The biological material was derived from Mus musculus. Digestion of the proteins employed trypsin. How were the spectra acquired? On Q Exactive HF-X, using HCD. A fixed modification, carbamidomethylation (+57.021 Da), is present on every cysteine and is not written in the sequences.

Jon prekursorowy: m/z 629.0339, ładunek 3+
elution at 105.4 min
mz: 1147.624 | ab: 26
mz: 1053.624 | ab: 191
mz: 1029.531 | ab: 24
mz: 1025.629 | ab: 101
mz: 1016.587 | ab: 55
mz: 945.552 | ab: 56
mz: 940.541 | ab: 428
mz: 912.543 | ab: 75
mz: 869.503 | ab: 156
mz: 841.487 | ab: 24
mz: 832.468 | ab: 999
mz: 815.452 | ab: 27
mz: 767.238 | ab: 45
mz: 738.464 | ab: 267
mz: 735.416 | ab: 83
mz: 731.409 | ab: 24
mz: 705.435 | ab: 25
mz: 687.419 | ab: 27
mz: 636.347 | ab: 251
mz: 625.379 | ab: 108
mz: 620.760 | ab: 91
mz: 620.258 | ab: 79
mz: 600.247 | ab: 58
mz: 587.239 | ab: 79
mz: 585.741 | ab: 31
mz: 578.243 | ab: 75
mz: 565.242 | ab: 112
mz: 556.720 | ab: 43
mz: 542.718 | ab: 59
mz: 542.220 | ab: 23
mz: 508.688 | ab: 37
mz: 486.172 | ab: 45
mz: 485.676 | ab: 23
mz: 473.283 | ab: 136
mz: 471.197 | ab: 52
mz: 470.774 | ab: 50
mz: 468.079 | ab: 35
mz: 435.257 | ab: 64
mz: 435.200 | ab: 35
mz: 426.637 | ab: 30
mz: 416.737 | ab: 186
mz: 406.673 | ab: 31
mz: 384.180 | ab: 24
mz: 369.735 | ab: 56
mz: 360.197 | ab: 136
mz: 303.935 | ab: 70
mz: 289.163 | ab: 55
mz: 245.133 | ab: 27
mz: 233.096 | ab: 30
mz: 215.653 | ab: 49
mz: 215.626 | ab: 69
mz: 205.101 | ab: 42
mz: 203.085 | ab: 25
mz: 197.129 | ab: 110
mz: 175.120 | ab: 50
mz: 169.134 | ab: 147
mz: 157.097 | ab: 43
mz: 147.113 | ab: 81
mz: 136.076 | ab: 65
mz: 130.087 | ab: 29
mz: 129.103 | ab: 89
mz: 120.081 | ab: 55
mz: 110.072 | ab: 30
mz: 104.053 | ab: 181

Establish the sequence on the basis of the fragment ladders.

Precursor (3+) at m/z 629.0339: neutral mass 1884.080 Da.

From a start of water plus a proton (19.018), the y ions read from the C-terminal end:
y1 175.120: +156.102 = R
y(n) 289.163: +114.043 = maybe N, or G + G
y(n) 360.197: +71.034 = A
y(n) 473.283: +113.086 = L/I
y(n) 636.347: +163.064 = Y
y(n) 735.416: +99.069 = V
y(n) 832.468: +97.052 = P
y(n) 945.552: +113.084 = L/I
y(n) 1016.587: +71.035 = A
y(n) 1147.624: +131.037 = M
Step from the final y ion to the whole peptide (MH+): 737.46 = an unread stretch

b series read N-terminus first; origin at a proton (1.007):
b(n) 625.379: +624.372 = an unread stretch
b(n) 738.464: +113.085 = L/I
b(n) 869.503: +131.039 = M
b(n) 940.541: +71.038 = A
b(n) 1053.624: +113.083 = L/I

Sequence with mass gaps: (624.372 Da)LMALPVYLA(114.043 Da)R. L = Leu or Ile.

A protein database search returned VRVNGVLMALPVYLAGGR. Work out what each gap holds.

- VRVNGV: calculated 624.371, observed 624.372
- GG: calculated 114.043, observed 114.043
The whole peptide comes to 1884.077 Da, against 1884.080 measured.

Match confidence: almost certain
Interpreted peaks:
175.120	y1
289.163	y3
360.197	y4
473.283	y5
636.347	y6
735.416	y7
832.468	y8
416.737	y8²⁺
945.552	y9
1016.587	y10
1147.624	y11
625.379	b6
738.464	b7
369.735	b7²⁺
869.503	b8
435.257	b8²⁺
940.541	b9
470.774	b9²⁺
1053.624	b10
912.543	a9
1025.629	a10
129.103	internal GV-CO
157.097	internal GV
169.134	internal PV-CO
197.129	internal PV
203.085	internal MA
245.133	internal LM
104.053	M immonium
136.076	Y immonium